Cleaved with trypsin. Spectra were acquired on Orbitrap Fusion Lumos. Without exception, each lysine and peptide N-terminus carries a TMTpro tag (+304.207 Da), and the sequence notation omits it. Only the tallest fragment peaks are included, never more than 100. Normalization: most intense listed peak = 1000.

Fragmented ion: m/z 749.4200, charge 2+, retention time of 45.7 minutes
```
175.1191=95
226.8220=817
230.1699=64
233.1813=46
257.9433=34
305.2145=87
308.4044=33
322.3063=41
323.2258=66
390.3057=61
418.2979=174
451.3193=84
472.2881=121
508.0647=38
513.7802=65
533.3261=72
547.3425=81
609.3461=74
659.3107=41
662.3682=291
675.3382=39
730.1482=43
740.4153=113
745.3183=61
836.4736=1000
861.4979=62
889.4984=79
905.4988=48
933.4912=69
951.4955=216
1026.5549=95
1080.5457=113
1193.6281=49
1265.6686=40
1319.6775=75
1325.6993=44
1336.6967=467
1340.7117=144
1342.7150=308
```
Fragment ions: y1 +R (175.1191); y4 +PVT (472.2881); y5 +H (609.3461); y8 +GGL (836.4736); y9 +N(+0.98) (951.4955); y10 +E (1080.5457); b1 +I (418.2979); b2 +E (547.3425); b3 +N(+0.98) (662.3682); b6 +GGL (889.4984); b7 +H (1026.5549); b7^2 (513.7802); y9-H2O (933.4912); a1 (390.3057); a6 (861.4979); prec-H2O^2 (740.4153); cleaved tag (305.2145)
Suggested sequence: IEN(+0.98)GGLHPVTR
Est. probability: 99%
Monoisotopic mass: 1496.8272 Da
Mass error: -1.2 ppm
Intensity explained: 51%
Backbone bonds with an ion: 6 of 10
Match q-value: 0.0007
Stretches of unproven order: G4-L6, P8-T10